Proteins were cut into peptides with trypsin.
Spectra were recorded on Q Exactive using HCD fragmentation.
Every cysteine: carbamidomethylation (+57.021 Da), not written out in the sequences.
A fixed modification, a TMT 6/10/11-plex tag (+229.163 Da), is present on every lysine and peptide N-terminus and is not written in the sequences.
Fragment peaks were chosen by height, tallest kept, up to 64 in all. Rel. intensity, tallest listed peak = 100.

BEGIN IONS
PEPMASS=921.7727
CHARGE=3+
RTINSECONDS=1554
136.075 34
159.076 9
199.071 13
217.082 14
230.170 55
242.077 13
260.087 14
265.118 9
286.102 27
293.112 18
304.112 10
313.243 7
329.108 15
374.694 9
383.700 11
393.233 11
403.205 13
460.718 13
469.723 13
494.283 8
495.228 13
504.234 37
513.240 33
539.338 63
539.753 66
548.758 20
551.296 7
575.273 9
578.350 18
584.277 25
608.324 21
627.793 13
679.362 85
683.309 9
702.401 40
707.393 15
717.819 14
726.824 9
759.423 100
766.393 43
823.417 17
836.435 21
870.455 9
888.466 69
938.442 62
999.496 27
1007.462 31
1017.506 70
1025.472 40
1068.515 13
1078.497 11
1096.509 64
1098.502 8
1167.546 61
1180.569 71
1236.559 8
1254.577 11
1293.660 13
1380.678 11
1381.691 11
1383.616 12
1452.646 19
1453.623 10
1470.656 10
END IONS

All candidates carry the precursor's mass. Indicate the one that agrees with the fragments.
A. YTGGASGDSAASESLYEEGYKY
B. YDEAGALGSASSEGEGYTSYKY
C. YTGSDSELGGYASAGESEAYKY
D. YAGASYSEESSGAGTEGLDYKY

Selected: A, YTGGASGDSAASESLYEEGYKY.

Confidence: confident, 99%
Fragment ions: {"immonium Y": 136.075, "TG internal": 159.076, "SE-18 internal": 199.071, "SE internal": 217.082, "intact tag": 230.170, "SGD-18 internal": 242.077, "SGD internal": 260.087, "YE-28 internal": 265.118, "SES-18 internal": 286.102, "YE internal": 293.112, "SES internal": 304.112, "b1": 393.233, "b2": 494.283, "y2": 539.338, "GYK internal": 578.350, "b4": 608.324, "b5": 679.362, "y3": 702.401, "EGYK internal": 707.393, "y4": 759.423, "b6": 766.393, "b7": 823.417, "y5-18": 870.455, "y5": 888.466, "b8": 938.442, "y6-18": 999.496, "b9-18": 1007.462, "y6": 1017.506, "b9": 1025.472, "a10": 1068.515, "y18^2": 1078.497, "b10": 1096.509, "y19-17^2": 1098.502, "b11": 1167.546, "y7": 1180.569, "b12-18": 1236.559, "b12": 1254.577, "y8": 1293.660, "y9": 1380.678, "y9 13C": 1381.691, "b13": 1383.616, "b14-18": 1452.646, "b14": 1470.656}